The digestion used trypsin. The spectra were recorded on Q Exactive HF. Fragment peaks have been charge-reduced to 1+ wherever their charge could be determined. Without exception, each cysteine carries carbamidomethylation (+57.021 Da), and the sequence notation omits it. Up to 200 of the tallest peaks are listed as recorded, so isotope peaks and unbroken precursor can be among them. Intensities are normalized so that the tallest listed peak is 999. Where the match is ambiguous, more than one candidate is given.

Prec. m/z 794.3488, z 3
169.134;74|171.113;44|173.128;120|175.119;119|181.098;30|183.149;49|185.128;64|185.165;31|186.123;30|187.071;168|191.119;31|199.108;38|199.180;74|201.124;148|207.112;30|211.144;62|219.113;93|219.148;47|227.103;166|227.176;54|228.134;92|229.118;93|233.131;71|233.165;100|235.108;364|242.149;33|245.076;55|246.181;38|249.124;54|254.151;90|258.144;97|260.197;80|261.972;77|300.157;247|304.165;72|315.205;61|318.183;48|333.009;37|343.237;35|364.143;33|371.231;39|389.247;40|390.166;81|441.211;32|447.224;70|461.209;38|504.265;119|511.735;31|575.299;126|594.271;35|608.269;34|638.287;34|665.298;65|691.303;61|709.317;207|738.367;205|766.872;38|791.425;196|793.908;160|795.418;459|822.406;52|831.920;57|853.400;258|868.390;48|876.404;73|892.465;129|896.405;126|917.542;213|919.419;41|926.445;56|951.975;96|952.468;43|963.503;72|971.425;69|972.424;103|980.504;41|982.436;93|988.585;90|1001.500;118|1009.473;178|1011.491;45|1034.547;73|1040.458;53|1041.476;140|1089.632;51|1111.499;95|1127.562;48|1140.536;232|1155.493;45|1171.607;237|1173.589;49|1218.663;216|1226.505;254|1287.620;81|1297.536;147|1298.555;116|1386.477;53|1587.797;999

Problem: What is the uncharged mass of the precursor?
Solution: Subtract 1.00728 from the m/z and multiply the result by 3: 2380.025 Da.

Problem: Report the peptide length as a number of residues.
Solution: Peptide length = 20 residues.

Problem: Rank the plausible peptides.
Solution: DFPEYTFAIADEEDYADELK
Chance of being right: 99%

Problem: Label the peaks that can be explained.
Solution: {"260.197": "y2", "389.247": "y3", "504.265": "y4", "575.299": "y5", "738.367": "y6", "853.400": "y7", "982.436": "y8", "1111.499": "y9", "1226.505": "y10", "1297.536": "y11", "971.425": "b8", "371.231": "y3-H2O", "235.108": "a2", "300.157": "int IAD", "390.166": "int PEY", "638.287": "int PEYTF", "709.317": "int PEYTFA"}

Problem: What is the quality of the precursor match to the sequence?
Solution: The calculated m/z is 794.3496, so the error is -1.0 ppm.